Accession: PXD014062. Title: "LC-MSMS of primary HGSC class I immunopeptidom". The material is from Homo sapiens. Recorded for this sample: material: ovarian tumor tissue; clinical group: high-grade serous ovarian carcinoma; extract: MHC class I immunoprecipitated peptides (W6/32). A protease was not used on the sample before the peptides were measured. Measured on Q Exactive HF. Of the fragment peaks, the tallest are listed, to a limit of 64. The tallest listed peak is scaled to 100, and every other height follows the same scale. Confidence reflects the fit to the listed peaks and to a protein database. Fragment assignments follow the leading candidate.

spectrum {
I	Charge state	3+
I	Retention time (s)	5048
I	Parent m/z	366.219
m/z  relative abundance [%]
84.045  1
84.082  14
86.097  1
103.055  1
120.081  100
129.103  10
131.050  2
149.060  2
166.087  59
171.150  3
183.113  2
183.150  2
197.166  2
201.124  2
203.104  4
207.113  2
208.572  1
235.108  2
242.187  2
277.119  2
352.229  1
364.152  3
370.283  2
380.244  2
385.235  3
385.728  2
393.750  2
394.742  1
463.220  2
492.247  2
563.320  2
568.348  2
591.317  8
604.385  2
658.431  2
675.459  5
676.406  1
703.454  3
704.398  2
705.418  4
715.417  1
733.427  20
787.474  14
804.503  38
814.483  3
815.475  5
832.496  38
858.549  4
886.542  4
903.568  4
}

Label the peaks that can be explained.
166.087 y1 +F | 242.187 b2 +KI | 370.283 b3 +K | 604.385 b5 +SF | 733.427 b6 +E | 832.496 b7 +V | 715.417 b6-18 | 814.483 b7-18 | 815.475 b7-17 | 804.503 a7 | 207.113 int. SF-28 | 235.108 int. SF | 277.119 int. FE | 364.152 int. SFE | 463.220 int. SFEV | 492.247 int. KSFE | 84.045 E-18 immonium | 84.082 K-17 immonium | 86.097 L/I immonium | 120.081 F immonium

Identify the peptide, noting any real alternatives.
KIKSFEVVF
Chance of being right: 0.99

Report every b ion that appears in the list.
b2, b3, b5, b6 and b7.

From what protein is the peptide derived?
Thioredoxin-interacting protein (TXNIP, Q9H3M7), residues 6 to 14.

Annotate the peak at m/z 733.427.
m/z 733.427 represents b6, namely the first 6 residues (KIKSFE), charge 1+.